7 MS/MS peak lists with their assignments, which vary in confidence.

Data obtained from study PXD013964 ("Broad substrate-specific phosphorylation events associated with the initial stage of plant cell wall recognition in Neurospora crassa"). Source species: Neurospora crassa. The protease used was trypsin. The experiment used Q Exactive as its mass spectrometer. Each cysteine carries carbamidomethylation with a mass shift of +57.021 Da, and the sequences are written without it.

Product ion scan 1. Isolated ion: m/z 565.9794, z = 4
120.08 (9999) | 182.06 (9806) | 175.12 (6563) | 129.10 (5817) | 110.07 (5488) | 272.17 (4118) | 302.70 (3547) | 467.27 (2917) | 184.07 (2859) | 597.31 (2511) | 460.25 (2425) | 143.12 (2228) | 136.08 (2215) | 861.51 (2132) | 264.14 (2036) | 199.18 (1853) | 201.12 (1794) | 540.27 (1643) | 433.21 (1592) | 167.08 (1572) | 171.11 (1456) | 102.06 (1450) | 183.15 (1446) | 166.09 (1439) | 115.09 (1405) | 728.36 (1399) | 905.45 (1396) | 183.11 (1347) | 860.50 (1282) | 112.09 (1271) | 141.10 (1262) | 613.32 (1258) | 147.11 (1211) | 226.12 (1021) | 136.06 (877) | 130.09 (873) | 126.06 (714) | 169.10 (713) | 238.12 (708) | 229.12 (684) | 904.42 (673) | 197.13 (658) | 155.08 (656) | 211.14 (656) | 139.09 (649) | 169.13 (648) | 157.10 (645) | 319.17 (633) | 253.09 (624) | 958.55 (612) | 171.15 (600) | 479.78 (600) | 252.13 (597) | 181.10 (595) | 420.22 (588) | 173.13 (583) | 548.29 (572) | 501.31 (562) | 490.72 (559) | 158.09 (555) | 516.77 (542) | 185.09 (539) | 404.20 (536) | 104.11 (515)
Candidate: LDS(ph)PADDGNSEVDHMHGVER at M+1 0.70; or LDSPADDGNS(ph)EVDHMHGVER at M+1 0.20
Protein match: MAGE domain-containing protein (NCU02001, Q7SFN0)
Marked peaks, taking the likeliest candidate: 175.12 y1 | 460.25 y4 | 597.31 y5 | 728.36 y6 | 433.21 y7(2+) | 490.72 y8(2+) | 540.27 y9(2+) | 229.12 b2 | 158.09 y1-17 | 201.12 a2 | 102.06 E immonium | 110.07 H immonium | 112.09 R-17 immonium

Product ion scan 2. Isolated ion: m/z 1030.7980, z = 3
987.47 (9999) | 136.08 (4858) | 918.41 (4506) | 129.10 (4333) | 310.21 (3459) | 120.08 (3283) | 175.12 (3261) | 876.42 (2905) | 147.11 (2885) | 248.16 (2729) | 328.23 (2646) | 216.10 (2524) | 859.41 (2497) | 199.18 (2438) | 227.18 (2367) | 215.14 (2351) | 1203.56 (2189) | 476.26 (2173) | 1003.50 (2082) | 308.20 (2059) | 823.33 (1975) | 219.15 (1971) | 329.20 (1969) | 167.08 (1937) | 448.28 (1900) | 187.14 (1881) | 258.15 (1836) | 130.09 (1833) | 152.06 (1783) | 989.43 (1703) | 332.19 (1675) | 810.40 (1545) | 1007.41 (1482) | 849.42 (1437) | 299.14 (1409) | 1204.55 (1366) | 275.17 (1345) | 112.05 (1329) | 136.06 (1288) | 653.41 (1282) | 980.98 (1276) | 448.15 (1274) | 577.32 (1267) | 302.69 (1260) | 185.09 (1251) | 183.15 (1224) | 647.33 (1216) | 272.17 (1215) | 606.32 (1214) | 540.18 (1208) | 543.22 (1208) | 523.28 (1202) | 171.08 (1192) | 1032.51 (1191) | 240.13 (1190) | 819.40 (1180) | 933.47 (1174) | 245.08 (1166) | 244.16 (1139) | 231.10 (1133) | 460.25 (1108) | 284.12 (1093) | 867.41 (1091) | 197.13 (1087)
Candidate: VFSGGMDEPSPPISQTSSSIPS(ph)EDESITK at M+1 0.85
Chemical formula: C127H202N31O54PS
Explained intensity: 30%
Protein match: UDENN FLCN/SMCR8-type domain-containing protein (NCU02259, Q7S5A5)
Marked peaks: 147.11 y1 | 248.16 y2 | 448.28 y4 | 577.32 y5 | 543.22 y9(2+) | 823.33 b8 | 1007.41 b10 | 129.10 y1-18 | 130.09 y1-17 | 987.47 y9-98 | 219.15 a2 | 308.20 int(PPI) | 523.28 int(PPISQ) | 120.08 F immonium

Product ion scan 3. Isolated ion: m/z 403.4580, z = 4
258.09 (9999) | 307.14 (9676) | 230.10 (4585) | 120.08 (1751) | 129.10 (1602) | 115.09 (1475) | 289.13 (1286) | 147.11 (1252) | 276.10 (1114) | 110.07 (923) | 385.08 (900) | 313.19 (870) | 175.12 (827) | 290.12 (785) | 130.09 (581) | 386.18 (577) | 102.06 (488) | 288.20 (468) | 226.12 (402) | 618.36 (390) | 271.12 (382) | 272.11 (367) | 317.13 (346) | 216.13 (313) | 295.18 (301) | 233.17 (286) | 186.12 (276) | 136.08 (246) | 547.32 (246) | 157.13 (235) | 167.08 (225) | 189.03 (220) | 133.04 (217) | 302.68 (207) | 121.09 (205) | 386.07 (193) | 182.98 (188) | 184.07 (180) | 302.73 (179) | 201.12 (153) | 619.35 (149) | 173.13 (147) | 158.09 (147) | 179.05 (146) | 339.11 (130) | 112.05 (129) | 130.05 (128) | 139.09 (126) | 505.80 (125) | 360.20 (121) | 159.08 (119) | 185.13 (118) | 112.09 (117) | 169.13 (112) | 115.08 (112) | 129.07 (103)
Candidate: KDETEEFIAGSAGKK at M+1 0.45
Marked peaks: 147.11 y1 | 547.32 y6 | 618.36 y7 | 129.10 y1-18 | 130.09 y1-17 | 226.12 b2-18 | 216.13 a2 | 120.08 F immonium | 121.09 F immonium isotope

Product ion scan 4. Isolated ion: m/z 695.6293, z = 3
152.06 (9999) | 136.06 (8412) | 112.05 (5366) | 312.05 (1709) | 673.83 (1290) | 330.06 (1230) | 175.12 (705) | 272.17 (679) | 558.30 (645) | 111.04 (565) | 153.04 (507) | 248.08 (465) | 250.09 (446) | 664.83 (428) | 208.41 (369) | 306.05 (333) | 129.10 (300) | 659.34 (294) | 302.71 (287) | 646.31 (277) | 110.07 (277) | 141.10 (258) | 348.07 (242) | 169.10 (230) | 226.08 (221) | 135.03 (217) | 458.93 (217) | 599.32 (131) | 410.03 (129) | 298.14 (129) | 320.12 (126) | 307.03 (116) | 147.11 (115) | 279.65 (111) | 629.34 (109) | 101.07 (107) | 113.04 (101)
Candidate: RQGSNS(ph)DEDENLTPAQSR at M+1 0.20; or RQGS(ph)NSDEDENLTPAQSR at M+1 0.20; or RQGSNSDEDENLT(ph)PAQSR at M+1 0.10
Marked peaks, taking the likeliest candidate: 175.12 y1 | 558.30 y5 | 279.65 y5(2+) | 659.34 y6 | 101.07 Q immonium

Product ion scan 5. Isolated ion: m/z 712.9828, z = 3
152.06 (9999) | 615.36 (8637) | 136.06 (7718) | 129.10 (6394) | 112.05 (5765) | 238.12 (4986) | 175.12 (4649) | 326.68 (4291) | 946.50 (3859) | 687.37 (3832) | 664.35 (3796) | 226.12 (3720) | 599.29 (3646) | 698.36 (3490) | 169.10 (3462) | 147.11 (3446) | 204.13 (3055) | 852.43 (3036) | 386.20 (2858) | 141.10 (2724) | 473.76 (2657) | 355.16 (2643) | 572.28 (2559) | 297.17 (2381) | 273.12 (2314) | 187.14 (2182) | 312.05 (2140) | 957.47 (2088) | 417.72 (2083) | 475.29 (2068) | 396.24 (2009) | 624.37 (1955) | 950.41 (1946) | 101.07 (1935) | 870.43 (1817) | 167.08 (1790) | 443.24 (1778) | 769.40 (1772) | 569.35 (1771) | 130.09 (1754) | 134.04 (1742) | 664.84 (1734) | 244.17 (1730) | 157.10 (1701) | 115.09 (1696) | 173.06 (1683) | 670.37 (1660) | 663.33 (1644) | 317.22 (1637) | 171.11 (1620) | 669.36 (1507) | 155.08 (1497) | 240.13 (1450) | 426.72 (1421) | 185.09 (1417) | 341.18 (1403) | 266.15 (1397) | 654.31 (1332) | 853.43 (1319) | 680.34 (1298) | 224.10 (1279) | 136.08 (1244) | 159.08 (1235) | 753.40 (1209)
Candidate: RNTASS(ph)VATLS(ph)SNPDGTLGK at M+1 0.30; or RNTAS(ph)SVATLS(ph)SNPDGTLGK at M+1 0.20; or RNTASS(ph)VAT(ph)LSSNPDGTLGK at M+1 0.15; or RNTAS(ph)SVAT(ph)LSSNPDGTLGK at M+1 0.10
Marked peaks, taking the likeliest candidate: 147.11 y1 | 204.13 y2 | 317.22 y3 | 475.29 y5 | 687.37 y7 | 443.24 b4 | 129.10 y1-18 | 130.09 y1-17 | 669.36 y7-18 | 957.47 y10-98 | 599.29 b6-98 | 698.36 b7-98 | 769.40 b8-98 | 870.43 b9-98 | 950.41 b9-18 | 670.37 y7-18 isotope

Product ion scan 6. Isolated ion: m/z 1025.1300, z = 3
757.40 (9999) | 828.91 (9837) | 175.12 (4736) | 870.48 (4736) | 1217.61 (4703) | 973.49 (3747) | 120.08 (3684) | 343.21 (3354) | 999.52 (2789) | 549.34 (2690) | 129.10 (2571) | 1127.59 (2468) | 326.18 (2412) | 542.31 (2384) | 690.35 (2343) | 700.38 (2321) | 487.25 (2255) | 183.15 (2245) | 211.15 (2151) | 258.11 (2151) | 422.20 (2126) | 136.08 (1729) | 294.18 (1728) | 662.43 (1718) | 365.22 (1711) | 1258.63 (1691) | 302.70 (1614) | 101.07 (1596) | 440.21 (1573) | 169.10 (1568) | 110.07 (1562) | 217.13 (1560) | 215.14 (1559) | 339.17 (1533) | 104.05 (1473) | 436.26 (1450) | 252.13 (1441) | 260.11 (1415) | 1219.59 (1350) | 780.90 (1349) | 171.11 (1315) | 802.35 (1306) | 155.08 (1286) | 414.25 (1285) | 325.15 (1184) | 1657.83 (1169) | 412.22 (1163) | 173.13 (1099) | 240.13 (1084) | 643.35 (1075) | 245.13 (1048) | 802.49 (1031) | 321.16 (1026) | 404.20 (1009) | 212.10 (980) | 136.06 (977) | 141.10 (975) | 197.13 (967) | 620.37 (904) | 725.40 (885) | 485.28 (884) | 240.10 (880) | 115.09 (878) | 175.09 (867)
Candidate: IGS(ph)SGGGDAVDREYEQLMQELGGTGAAPAR at M+1 0.50; or IGSS(ph)GGGDAVDREYEQLMQELGGTGAAPAR at M+1 0.45
Protein match: Branchpoint-bridging protein (bbp-1, Q8NIW7)
Marked peaks, taking the likeliest candidate: 175.12 y1 | 343.21 y3 | 414.25 y4 | 485.28 y5 | 542.31 y6 | 643.35 y7 | 700.38 y8 | 757.40 y9 | 870.48 y10 | 999.52 y11 | 1127.59 y12 | 1258.63 y13 | 171.11 b2 | 326.18 y3-17 | 240.13 b3-98 | 802.35 b16-98(2+) | 101.07 Q immonium | 104.05 M immonium | 136.08 Y immonium

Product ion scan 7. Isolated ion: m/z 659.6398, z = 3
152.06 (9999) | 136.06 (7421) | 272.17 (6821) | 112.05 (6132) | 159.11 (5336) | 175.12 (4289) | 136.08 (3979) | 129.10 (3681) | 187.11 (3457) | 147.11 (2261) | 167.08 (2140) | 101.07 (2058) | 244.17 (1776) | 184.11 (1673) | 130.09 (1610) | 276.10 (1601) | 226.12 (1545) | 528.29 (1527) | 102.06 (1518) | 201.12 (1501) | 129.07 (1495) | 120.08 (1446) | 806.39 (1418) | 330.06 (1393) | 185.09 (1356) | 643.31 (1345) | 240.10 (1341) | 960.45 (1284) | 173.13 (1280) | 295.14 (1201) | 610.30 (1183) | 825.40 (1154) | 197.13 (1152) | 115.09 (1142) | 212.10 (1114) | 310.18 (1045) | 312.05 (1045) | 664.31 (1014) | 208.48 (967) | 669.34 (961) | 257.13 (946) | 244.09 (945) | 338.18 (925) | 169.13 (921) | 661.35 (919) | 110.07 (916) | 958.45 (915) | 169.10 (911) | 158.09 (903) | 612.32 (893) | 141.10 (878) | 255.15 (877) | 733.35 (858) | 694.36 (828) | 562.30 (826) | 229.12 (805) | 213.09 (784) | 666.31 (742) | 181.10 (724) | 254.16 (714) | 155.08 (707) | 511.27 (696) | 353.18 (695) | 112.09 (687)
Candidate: QQLEAGQTLT(ph)PDTTTYK at M+2 0.45; or QQLEAGQT(ph)LTPDTTTYK at M+2 0.05
Marked peaks, taking the likeliest candidate: 147.11 y1 | 310.18 y2 | 825.40 y7 | 257.13 b2 | 129.10 y1-18 | 130.09 y1-17 | 511.27 y9-98(2+) | 240.10 b2-17 | 353.18 b3-17 | 101.07 a1 | 102.06 E immonium | 136.08 Y immonium